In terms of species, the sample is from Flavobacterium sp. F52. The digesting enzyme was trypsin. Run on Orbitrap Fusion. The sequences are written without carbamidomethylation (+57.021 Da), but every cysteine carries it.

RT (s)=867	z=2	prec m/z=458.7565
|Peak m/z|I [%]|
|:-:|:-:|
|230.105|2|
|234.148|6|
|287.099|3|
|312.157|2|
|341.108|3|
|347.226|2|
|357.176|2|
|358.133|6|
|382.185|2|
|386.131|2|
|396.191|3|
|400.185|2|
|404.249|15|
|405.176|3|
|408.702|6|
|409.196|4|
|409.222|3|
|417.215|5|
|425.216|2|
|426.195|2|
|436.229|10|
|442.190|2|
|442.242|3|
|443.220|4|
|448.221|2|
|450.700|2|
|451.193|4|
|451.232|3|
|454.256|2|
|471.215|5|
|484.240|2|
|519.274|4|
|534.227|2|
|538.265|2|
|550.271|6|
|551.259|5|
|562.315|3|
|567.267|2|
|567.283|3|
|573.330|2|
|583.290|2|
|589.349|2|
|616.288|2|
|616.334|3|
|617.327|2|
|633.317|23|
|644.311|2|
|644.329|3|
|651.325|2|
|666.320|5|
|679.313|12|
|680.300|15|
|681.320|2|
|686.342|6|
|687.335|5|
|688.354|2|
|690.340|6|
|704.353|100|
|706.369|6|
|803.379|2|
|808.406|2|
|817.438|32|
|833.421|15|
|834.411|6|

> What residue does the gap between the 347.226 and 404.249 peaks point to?
Here the gap is 57.023, a match for glycine (G) with its residue mass of 57.021.

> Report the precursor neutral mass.
915.498 Da = 2 × (m/z − 1.00728).

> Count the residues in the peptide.
Number of residues: 9.

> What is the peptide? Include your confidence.
VLANDGISK
Reliability: 99%

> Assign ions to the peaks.
- internal NDG, 287.099
- y3, 347.226
- internal ANDG, 358.133
- y4, 404.249
- y8++, 409.222
- y5, 519.274
- y6-NH3, 616.288
- y6, 633.317
- y7-H2O, 686.342
- y7, 704.353
- y8, 817.438

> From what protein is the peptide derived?
D-isomer specific 2-hydroxyacid dehydrogenase (NU08_3913, A0A444VTN4, Flavobacterium anhuiense), residues 3 to 11 (other genes whose proteins hold it: 1).

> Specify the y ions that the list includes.
y3, y4, y5, y6, y7 and y8.

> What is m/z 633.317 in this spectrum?
What appears at m/z 633.317 is y6, namely the last 6 residues (NDGISK), charge 1+.